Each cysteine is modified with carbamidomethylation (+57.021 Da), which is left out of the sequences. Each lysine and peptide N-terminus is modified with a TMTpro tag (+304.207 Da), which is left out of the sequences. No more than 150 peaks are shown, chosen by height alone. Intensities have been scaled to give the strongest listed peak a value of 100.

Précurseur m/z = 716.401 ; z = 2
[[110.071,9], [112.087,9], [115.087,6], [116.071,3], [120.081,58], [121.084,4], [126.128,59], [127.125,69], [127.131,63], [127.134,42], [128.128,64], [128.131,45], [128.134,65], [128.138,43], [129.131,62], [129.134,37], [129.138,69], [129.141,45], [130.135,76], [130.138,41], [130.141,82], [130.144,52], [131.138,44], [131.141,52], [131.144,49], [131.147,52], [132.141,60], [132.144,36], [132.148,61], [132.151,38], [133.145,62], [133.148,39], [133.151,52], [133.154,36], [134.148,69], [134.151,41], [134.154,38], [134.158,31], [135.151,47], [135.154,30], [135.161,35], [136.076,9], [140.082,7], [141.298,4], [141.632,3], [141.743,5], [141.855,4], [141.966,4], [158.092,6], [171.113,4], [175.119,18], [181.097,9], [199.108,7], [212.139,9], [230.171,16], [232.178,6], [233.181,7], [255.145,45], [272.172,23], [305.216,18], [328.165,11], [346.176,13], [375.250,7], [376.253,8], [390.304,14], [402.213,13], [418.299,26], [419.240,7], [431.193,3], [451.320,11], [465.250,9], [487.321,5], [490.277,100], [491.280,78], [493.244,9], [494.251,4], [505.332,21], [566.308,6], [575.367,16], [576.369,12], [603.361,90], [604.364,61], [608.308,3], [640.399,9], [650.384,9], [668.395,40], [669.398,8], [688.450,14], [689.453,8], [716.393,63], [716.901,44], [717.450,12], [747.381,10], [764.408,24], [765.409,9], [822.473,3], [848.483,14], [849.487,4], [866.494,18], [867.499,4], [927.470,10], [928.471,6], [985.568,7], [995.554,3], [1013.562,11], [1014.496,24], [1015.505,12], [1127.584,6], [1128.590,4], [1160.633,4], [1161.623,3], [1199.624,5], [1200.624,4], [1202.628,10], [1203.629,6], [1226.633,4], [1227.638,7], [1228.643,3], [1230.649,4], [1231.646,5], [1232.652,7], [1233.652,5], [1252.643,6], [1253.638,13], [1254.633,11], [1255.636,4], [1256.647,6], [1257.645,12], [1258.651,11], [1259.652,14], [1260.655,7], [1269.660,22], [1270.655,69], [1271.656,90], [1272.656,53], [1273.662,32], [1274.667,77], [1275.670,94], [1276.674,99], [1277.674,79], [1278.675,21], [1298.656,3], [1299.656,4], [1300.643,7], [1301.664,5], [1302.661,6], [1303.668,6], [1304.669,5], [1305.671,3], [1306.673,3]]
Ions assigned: 112.087 R-NH3 immonium; 120.081 F immonium; 121.084 F immonium 13C; 126.128 reporter ion; 127.125 reporter ion; 127.131 reporter ion; 127.134 reporter ion; 128.128 reporter ion; 128.131 reporter ion; 128.134 reporter ion; 128.138 reporter ion; 129.131 reporter ion; 129.134 reporter ion; 129.138 reporter ion; 129.141 reporter ion; 130.135 reporter ion; 130.138 reporter ion; 130.141 reporter ion; 130.144 reporter ion; 131.138 reporter ion; 131.141 reporter ion; 131.144 reporter ion; 131.147 reporter ion; 132.141 reporter ion; 132.144 reporter ion; 132.148 reporter ion; 132.151 reporter ion; 133.145 reporter ion; 133.148 reporter ion; 133.151 reporter ion; 133.154 reporter ion; 134.148 reporter ion; 134.151 reporter ion; 134.154 reporter ion; 134.158 reporter ion; 135.151 reporter ion; 135.154 reporter ion; 135.161 reporter ion; 136.076 Y immonium; 158.092 y1-NH3+; 175.119 y1+; 255.145 y2-NH3+; 272.172 y2+; 305.216 whole tag; 328.165 internal PTF-H2O; 346.176 internal PTF; 390.304 a1+; 402.213 y3-NH3+; 418.299 b1+; 419.240 y3+; 487.321 b2-H2O+; 493.244 internal PTFF; 494.251 internal PTFF 13C; 505.332 b2+; 566.308 y4+; 640.399 a3+; 650.384 b3-H2O+; 668.395 b3+; 669.398 b3+ 13C; 747.381 y6-NH3+; 764.408 y6+; 765.409 y6+ 13C; 848.483 b5-H2O+; 849.487 b5-H2O+ 13C; 866.494 b5+; 867.499 b5+ 13C; 927.470 y7+; 928.471 y7+ 13C; 985.568 a6+; 995.554 b6-H2O+; 1013.562 b6+; 1014.496 y8+; 1015.505 y8+ 13C; 1160.633 b7+
Putative peptide: LSYPTFFPR
Confidence: almost certain, 99%
Share of listed intensity explained: 61%
Precursor neutral mass: 1430.787 Da

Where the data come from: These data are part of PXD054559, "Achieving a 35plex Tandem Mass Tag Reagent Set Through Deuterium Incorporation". The sample material stems from Homo sapiens. Sample details: material: cells. Protein digestion was performed with trypsin. The spectra were recorded with HCD fragmentation.